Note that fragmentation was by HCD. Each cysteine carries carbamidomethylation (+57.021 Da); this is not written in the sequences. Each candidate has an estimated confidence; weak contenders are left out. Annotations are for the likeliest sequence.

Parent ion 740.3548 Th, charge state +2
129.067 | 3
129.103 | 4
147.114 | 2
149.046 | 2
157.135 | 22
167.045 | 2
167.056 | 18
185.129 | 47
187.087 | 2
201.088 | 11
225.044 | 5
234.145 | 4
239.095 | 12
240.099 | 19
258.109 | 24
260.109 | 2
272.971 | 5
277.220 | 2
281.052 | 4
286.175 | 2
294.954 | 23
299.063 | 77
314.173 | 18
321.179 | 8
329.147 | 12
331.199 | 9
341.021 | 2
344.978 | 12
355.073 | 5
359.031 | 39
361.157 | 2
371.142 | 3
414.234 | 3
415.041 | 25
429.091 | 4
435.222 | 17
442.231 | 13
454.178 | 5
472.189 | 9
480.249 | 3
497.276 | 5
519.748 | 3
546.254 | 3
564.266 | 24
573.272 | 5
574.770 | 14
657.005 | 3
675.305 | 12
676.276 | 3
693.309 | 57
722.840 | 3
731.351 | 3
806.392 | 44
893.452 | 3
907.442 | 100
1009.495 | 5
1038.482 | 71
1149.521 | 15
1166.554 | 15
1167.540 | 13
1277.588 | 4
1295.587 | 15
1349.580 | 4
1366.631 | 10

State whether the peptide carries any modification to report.
The answer is no.

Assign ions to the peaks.
147.11 y1; 234.15 y2; 321.18 y3; 435.22 y4; 564.27 y5; 693.31 y6; 806.39 y7; 907.44 y8; 1038.48 y9; 519.75 y9^2; 1295.59 y11; 1366.63 y12; 185.13 b2; 314.17 b3; 442.23 b4; 573.27 b5; 129.10 y1-18; 546.25 y5-18; 675.31 y6-18; 676.28 y6-17; 1149.52 y10-17; 574.77 y10-18^2; 157.14 a2; 286.18 a3; 414.23 a4; 731.35 prec-18^2; 201.09 internal AE; 240.10 internal EQ-18; 258.11 internal EQ; 260.11 internal QM; 329.15 internal AEQ; 361.16 internal QMT

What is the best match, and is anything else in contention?
LAEQMTIEENSSK, probability 99%